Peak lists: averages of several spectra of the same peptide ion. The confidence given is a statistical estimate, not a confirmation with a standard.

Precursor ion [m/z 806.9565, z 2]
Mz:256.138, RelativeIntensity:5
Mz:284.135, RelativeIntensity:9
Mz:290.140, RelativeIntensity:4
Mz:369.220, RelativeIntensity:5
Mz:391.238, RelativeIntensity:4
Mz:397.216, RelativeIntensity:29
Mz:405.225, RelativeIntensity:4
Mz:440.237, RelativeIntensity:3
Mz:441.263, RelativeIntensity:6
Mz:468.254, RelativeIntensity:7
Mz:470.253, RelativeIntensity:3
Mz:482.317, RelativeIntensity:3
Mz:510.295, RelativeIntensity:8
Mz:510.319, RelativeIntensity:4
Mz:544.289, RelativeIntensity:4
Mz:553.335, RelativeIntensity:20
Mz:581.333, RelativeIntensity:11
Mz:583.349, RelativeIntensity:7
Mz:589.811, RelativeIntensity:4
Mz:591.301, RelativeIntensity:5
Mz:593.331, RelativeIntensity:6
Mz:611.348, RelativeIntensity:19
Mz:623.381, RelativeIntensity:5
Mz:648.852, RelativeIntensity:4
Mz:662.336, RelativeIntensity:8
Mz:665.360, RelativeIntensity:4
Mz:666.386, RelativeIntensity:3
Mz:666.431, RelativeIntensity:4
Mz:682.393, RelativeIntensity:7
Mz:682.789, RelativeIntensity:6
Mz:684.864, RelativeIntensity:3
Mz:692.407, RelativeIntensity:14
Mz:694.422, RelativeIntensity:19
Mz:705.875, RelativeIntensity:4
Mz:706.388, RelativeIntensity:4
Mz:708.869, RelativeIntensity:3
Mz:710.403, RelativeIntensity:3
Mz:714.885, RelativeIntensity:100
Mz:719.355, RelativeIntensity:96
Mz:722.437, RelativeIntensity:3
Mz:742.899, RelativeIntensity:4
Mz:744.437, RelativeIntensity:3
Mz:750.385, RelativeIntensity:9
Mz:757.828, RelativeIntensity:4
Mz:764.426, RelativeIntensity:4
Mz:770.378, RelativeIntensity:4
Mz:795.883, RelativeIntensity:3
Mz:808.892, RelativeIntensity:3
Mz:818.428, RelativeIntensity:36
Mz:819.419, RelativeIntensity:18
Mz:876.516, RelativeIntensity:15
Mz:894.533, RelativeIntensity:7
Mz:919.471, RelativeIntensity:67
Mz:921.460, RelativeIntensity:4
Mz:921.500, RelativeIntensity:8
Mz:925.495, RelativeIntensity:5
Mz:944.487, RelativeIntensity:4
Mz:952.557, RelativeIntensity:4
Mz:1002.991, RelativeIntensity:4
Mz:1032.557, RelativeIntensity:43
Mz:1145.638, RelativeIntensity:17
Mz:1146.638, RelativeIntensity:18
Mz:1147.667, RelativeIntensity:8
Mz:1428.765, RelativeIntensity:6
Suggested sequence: IAPWILTVGASTIDR (99%)
Matched intensity: 77%; Bond coverage: 9 of 14
Peak assignments: 714.885: y13++, 719.355: y7+, 919.471: y9+, 1032.557: y10+, 818.428: y8+, 397.216: int PWI, 553.335: a5+, 694.422: b6+, 611.348: int PWILT, 1146.638: y11+ isotope, 819.419: y8+ isotope, 1145.638: y11+, 876.516: b8-H2O+, 581.333: b5+, 284.135: int PW, 510.295: int PWIL, 662.336: y6+, 468.254: b4+, 894.533: b8+, 1428.765: y13+, 591.301: y5+, 256.138: int PW-CO, 290.140: y2+, 705.875: y13-H2O++, 706.388: y13-H2O++ isotope, 666.431: a6+, 710.403: int PWILTV

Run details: Source species: Zea mays. Frag. method: CID.